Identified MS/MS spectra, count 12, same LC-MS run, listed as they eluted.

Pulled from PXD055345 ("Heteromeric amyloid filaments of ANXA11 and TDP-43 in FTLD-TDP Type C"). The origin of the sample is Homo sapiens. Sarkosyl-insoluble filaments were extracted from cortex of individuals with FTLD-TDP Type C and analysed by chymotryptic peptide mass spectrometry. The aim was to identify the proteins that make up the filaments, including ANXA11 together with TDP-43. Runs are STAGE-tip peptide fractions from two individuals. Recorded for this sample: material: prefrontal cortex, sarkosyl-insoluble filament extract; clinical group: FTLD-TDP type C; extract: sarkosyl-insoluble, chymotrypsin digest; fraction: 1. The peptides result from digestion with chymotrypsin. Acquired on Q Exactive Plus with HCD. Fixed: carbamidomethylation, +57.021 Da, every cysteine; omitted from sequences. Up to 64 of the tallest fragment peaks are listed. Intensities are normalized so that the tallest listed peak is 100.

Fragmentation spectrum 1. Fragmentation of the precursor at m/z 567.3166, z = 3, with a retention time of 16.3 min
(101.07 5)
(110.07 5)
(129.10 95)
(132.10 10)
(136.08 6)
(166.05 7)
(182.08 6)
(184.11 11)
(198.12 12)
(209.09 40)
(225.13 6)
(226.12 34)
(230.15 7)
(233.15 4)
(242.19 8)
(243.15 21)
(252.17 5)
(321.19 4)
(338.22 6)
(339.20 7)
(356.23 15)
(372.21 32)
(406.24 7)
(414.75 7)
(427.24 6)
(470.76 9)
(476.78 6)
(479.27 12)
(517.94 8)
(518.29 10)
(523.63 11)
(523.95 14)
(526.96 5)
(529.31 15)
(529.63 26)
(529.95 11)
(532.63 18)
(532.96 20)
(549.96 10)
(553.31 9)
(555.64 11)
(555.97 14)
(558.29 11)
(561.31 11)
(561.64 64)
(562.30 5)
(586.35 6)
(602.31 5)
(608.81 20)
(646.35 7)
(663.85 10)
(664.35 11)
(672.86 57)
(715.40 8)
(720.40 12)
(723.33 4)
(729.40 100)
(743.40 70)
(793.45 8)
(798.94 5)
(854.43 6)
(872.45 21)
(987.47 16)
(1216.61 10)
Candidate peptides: {"NKLKTKDEPQRETL": 0.99}
Matched intensity: 60%
Peak assignments: Imm-Q (101.07), y1 (132.10), b2-H2O (225.13), b2-NH3 (226.12), int. KT (230.15), y2 (233.15), int. KL (242.19), b2 (243.15), b3-H2O (338.22), b3-NH3 (339.20), b3 (356.23), y6^2 (372.21), b7-NH3^2 (406.24), b7^2 (414.75), b8-NH3^2 (470.76), b8^2 (479.27), y4 (518.29), y9^2 (558.29), prec-H2O^3 (561.31), prec-NH3^3 (561.64), y10^2 (608.81), y5 (646.35), y11-H2O^2 (663.85), y11-H2O^2 iso1 (664.35), y11^2 (672.86), y12-H2O^2 (720.40), y12^2 (729.40), y6 (743.40), y13^2 (793.45), y7 (872.45), y8 (987.47), y10 (1216.61)

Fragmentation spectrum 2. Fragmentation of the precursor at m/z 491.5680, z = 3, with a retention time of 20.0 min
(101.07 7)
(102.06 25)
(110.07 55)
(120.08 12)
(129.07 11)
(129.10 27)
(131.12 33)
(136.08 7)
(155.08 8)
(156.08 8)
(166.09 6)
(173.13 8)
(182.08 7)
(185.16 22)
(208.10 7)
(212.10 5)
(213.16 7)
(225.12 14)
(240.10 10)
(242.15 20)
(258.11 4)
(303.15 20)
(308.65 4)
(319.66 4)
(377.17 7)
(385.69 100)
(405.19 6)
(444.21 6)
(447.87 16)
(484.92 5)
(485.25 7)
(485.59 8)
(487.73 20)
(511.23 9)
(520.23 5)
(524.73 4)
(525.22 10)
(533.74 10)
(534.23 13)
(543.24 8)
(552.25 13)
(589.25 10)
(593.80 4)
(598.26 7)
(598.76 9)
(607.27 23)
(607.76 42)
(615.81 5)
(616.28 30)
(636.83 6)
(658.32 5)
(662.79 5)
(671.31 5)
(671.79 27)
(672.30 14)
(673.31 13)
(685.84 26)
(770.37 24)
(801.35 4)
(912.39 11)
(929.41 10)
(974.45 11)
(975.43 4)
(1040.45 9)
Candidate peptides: {"LQQESGNRGAEHF": 0.99}
Matched intensity: 41%
Peak assignments: Imm-Q (101.07), Imm-E (102.06), Imm-H (110.07), Imm-F (120.08), y1 (166.09), b2-NH3 (225.12), int. GAE-H2O (240.10), b2 (242.15), int. GAE (258.11), y2 (303.15), y8^2 (444.21), y9^2 (487.73), y10-H2O^2 (543.24), y10^2 (552.25), y11-H2O^2 (607.27), y11-NH3^2 (607.76), y11^2 (616.28), y12-H2O^2 (671.31), y12-NH3^2 (671.79), y9 (974.45)

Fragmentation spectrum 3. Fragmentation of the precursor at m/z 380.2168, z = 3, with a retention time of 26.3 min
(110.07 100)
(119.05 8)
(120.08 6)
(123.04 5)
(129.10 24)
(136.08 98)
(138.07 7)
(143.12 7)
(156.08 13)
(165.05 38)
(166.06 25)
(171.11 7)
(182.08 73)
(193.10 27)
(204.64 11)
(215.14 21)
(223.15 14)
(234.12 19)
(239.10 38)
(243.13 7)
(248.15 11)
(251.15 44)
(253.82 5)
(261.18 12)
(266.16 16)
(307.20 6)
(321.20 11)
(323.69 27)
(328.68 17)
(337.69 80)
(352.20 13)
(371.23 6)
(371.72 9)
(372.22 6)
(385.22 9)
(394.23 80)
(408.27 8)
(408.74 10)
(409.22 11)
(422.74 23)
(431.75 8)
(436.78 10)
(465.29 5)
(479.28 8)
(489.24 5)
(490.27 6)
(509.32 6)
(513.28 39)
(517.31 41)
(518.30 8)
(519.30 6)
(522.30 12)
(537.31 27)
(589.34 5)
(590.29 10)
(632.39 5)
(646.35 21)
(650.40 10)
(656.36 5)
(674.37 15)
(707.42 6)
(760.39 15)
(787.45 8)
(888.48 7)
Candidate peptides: {"IHKGITHIGY": 0.99}
Matched intensity: 51%
Peak assignments: Imm-H (110.07), Imm-Y (136.08), int. GI-CO (143.12), int. GI (171.11), y1 (182.08), int. IT (215.14), a2 (223.15), y2 (239.10), b2 (251.15), int. HK (266.16), y6^2 (352.20), b7-H2O^2 (385.22), b7^2 (394.23), int. GITH (409.22), b9^2 (479.28), y4 (489.24), y9^2 (513.28), y5 (590.29), b6-H2O (632.39), b6 (650.40), y7 (760.39), b7 (787.45), y8 (888.48)

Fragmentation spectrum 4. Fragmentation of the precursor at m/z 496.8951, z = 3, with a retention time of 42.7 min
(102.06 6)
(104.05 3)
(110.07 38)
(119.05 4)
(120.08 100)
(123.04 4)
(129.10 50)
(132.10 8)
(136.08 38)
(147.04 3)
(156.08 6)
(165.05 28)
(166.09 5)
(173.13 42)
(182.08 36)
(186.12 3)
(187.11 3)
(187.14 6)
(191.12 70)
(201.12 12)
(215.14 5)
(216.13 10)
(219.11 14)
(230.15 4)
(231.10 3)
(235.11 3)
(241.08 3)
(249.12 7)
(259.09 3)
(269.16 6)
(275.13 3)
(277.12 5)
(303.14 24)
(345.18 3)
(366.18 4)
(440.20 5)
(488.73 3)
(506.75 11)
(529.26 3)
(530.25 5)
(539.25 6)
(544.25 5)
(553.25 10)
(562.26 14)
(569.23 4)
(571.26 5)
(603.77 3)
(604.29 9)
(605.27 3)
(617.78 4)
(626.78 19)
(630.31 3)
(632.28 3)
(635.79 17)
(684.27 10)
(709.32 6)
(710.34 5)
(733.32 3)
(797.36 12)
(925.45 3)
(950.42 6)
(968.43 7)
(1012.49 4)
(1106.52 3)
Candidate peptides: {"AFEESKIDEHHF": 0.99}
Matched intensity: 53%
Peak assignments: Imm-E (102.06), Imm-H (110.07), Imm-F (120.08), y1 (166.09), a2 (191.12), int. SK (216.13), b2 (219.11), int. EE-CO (231.10), int. EE-H2O (241.08), int. FE-CO (249.12), int. EE (259.09), int. HH (275.13), int. FE (277.12), y2 (303.14), int. ESK (345.18), y3 (440.20), y8^2 (506.75), y9-H2O^2 (562.26), y9^2 (571.26), y10-H2O^2 (626.78), y10^2 (635.79), y5 (684.27), y11^2 (709.32), y6 (797.36), y7 (925.45), y8 (1012.49)

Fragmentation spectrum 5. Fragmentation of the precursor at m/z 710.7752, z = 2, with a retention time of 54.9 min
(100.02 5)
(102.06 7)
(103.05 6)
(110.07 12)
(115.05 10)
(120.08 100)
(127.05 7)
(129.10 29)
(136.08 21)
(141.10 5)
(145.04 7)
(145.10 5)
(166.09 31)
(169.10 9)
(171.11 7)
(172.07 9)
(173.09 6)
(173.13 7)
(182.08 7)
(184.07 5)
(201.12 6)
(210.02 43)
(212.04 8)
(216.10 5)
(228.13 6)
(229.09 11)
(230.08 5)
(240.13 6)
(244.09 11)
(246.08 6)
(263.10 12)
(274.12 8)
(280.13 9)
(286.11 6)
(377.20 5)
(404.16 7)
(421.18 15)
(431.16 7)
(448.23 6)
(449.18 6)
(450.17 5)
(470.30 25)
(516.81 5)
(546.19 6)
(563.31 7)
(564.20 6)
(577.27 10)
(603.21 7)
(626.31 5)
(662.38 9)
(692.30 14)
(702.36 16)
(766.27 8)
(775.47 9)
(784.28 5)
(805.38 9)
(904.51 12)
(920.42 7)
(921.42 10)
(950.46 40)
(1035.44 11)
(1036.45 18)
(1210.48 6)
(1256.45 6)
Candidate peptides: {"GGGGGYDGYNEGGNF": 0.99}
Matched intensity: 38%
Peak assignments: Imm-E (102.06), b2 (115.05), Imm-F (120.08), Imm-Y (136.08), y1 (166.09), b3 (172.07), b4 (229.09), int. EGG (244.09), y2-NH3 (263.10), y2 (280.13), b5 (286.11), a6 (421.18), b6-H2O (431.16), b6 (449.18), b7 (564.20), b8-H2O (603.21), b9-H2O (766.27), b9 (784.28)

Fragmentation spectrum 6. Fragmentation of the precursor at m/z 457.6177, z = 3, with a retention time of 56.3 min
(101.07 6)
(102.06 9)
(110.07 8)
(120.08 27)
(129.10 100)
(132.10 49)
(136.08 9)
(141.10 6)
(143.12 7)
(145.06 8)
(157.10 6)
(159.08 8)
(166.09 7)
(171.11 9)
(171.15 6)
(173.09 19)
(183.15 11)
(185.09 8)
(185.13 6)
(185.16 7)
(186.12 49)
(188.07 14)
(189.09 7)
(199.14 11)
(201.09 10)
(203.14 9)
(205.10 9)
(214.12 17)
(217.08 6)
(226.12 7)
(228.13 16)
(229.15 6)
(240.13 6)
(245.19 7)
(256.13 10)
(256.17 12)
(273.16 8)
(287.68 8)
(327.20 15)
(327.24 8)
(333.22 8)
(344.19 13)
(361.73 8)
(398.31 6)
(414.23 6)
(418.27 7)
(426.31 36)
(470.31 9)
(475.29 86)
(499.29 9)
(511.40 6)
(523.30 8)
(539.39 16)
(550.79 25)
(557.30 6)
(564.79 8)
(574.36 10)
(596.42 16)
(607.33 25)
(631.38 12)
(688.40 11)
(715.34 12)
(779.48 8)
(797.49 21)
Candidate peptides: {"KVVVLGSGGVGKSAL": 0.99}
Matched intensity: 40%
Peak assignments: y1 (132.10), y2-H2O (185.13), y2 (203.14), int. GGV (214.12), int. GKS (273.16), y6^2 (287.68), b3 (327.24), b7-H2O^2 (333.22), int. GKSA (344.19), b8-H2O^2 (361.73), a4 (398.31), y4 (418.27), b4 (426.31), y5 (475.29), a5 (511.40), b5 (539.39), y6 (574.36), b6 (596.42), y7 (631.38), y8 (688.40), b9-H2O (779.48), b9 (797.49)

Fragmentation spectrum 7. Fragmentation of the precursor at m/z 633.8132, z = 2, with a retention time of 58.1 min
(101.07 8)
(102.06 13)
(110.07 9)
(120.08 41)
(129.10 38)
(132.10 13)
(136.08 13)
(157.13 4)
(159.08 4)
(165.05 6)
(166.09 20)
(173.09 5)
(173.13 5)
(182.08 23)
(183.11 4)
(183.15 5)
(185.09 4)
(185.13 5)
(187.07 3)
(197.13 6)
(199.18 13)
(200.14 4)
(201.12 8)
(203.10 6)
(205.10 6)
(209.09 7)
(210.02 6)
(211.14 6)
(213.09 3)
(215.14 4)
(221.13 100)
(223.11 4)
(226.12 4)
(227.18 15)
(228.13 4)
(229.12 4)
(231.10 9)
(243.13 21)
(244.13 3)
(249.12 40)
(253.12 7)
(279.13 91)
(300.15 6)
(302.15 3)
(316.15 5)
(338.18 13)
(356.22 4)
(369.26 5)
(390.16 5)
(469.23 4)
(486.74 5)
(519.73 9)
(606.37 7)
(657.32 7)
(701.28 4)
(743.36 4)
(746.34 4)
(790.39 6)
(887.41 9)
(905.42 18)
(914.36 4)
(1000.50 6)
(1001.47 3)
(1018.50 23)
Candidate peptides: {"TFIDKNGETEL": 0.90}
Matched intensity: 36%
Peak assignments: Imm-E (102.06), Imm-F (120.08), y1 (132.10), a2 (221.13), y2-H2O (243.13), b2 (249.12), y7 (790.39), y9-H2O (1000.50), y9-NH3 (1001.47), y9 (1018.50)

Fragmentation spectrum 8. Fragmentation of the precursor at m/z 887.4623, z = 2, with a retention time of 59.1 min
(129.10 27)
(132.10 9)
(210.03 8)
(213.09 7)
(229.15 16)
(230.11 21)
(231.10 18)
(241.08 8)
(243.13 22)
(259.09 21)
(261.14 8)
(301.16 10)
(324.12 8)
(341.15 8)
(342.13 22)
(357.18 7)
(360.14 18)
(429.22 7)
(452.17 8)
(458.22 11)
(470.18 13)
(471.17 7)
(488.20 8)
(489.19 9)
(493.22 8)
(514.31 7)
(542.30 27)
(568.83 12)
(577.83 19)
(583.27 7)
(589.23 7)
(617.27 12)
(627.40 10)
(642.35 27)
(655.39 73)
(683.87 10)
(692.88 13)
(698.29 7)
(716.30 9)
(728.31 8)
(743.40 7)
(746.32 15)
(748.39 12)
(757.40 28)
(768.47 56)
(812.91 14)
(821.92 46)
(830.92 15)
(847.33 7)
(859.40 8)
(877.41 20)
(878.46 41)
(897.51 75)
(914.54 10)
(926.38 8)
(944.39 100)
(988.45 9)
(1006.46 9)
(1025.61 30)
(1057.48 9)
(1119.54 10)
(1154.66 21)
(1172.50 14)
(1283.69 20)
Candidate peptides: {"GSRQIILEKEETEEL": 0.99}
Matched intensity: 66%
Peak assignments: y1 (132.10), int. ET-H2O (213.09), int. ET (231.10), int. EE-H2O (241.08), y2-H2O (243.13), int. EE (259.09), y2 (261.14), b3 (301.16), int. EET-H2O (342.13), int. EET (360.14), b4 (429.22), int. EETE (489.19), a5 (514.31), b5 (542.30), b10-H2O^2 (568.83), b10^2 (577.83), a6 (627.40), b11^2 (642.35), b6 (655.39), b12-H2O^2 (683.87), b12^2 (692.88), b13-H2O^2 (748.39), b13^2 (757.40), b7 (768.47), b14-H2O^2 (812.91), b14^2 (821.92), y7-H2O (859.40), y7 (877.41), prec-H2O^2 (878.46), b8 (897.51), y8-H2O (988.45), y8 (1006.46), b9 (1025.61), y9 (1119.54), b10 (1154.66), b11 (1283.69)

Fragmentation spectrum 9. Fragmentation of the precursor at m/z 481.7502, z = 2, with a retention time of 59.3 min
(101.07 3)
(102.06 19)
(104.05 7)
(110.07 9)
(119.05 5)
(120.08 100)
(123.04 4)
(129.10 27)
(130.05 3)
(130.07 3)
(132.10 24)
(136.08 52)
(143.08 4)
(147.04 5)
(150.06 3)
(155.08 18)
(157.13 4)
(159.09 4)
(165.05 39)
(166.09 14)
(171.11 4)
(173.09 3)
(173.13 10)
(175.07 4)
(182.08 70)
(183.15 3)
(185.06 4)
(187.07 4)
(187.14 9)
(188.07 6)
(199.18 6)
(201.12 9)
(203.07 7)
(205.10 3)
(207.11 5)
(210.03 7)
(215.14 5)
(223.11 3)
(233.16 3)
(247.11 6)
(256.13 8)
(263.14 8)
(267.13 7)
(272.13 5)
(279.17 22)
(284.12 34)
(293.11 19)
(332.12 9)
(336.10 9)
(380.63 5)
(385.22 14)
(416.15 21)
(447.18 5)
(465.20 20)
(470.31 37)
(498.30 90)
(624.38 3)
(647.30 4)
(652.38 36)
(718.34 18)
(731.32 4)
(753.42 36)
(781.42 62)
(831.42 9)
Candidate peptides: {"RDLLPGEY": 0.99}
Matched intensity: 50%
Peak assignments: Imm-E (102.06), Imm-Y (136.08), y1 (182.08), b2 (272.13), int. PGE (284.12), y2-H2O (293.11), b3 (385.22), y4-H2O (447.18), y4 (465.20), a4 (470.31), b4 (498.30), a6 (624.38), b6 (652.38), a7 (753.42), b7 (781.42)

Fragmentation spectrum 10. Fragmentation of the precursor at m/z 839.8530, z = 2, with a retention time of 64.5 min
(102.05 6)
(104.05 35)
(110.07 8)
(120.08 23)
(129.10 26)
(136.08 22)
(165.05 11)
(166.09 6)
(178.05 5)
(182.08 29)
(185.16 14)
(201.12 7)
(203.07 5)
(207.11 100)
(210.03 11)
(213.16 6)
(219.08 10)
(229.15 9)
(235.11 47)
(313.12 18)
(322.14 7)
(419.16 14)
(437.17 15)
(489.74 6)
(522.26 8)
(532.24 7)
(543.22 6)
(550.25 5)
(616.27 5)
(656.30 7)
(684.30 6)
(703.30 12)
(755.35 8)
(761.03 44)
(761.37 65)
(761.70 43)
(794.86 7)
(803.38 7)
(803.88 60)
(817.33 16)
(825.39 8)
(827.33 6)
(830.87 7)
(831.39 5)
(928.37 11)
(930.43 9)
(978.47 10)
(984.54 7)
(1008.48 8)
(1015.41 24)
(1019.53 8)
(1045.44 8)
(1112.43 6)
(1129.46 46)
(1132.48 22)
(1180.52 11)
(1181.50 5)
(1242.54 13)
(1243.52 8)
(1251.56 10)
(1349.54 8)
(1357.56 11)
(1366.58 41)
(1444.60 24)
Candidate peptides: {"SFSDLNSTRGDADMY": 0.99}
Matched intensity: 51%
Peak assignments: Imm-M (104.05), Imm-F (120.08), Imm-Y (136.08), y1 (182.08), int. SD (203.07), a2 (207.11), b2 (235.11), y2 (313.12), b3 (322.14), b4-H2O (419.16), b4 (437.17), a5 (522.26), b5-H2O (532.24), b5 (550.25), y7 (827.33), y8 (928.37), b9 (1008.48), y9 (1015.41), y10-NH3 (1112.43), y10 (1129.46), b11 (1180.52), y11 (1242.54), b12 (1251.56), y12 (1357.56), b13 (1366.58), y13 (1444.60)

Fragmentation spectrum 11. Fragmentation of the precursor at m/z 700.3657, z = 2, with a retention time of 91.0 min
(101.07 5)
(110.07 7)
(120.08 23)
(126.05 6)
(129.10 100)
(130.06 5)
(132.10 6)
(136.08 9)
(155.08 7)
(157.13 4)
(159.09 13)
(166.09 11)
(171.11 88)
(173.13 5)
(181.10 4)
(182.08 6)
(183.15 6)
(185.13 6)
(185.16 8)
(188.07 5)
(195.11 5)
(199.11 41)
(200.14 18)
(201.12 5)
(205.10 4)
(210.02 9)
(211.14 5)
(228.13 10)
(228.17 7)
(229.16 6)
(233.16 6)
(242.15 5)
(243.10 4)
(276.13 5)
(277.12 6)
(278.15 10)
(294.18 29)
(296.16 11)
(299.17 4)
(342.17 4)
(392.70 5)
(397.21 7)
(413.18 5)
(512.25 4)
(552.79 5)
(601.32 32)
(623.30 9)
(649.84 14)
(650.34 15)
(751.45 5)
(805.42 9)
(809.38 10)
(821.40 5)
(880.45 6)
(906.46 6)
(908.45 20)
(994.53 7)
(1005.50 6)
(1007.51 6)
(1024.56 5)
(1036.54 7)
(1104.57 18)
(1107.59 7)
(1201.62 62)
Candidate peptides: {"TPPPTTPEWVKF": 0.99}
Matched intensity: 55%
Peak assignments: Imm-F (120.08), Imm-W (159.09), y1 (166.09), a2 (171.11), b2-H2O (181.10), int. PP (195.11), b2 (199.11), int. VK (228.17), b3-H2O (278.15), y2 (294.18), b3 (296.16), int. PPTT (397.21), int. PEW (413.18), int. PEWV (512.25), y9^2 (552.79), y10^2 (601.32), int. PPTTPE (623.30), y11^2 (649.84), y11^2 iso1 (650.34), y6 (805.42), b8 (821.40), y8 (1007.51), y9 (1104.57), y10 (1201.62)

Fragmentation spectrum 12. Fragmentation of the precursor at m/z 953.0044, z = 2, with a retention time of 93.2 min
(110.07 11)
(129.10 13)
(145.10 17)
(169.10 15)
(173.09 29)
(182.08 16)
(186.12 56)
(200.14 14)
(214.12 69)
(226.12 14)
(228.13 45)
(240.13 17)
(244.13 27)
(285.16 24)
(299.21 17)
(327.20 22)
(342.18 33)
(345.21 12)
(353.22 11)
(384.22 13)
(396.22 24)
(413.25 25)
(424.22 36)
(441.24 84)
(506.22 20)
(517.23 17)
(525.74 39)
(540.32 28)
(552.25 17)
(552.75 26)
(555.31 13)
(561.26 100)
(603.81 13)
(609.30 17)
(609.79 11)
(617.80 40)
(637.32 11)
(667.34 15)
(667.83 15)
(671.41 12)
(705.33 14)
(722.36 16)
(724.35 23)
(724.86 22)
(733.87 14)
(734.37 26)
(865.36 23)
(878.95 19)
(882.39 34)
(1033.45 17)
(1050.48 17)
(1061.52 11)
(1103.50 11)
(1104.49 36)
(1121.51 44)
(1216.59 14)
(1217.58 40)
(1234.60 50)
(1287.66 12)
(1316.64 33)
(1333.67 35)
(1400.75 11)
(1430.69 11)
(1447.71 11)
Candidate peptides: {"QAIHSGQCPAAIVGGINVL": 0.90}
Matched intensity: 66%
Peak assignments: Imm-H (110.07), int. PA (169.10), int. NV-CO (186.12), int. IN-CO (200.14), int. NV (214.12), int. IN (228.13), int. PAA (240.13), int. GIN (285.16), y3-H2O (327.20), int. GGIN (342.18), y3 (345.21), int. PAAI (353.22), int. GINV (384.22), b10-NH3^2 (517.23), b10^2 (525.74), b11-H2O^2 (552.25), b11-NH3^2 (552.75), y6-NH3 (555.31), b11^2 (561.26), b12^2 (617.80), b13^2 (667.34), y7 (671.41), b7-NH3 (705.33), b7 (722.36), b8-NH3 (865.36), b18-NH3^2 (878.95), b8 (882.39), b10-NH3 (1033.45), b10 (1050.48), b11-H2O (1103.50), b11-NH3 (1104.49), b11 (1121.51), b12-H2O (1216.59), b12-NH3 (1217.58), b12 (1234.60), b13-NH3 (1316.64), b13 (1333.67), b15-NH3 (1430.69), b15 (1447.71)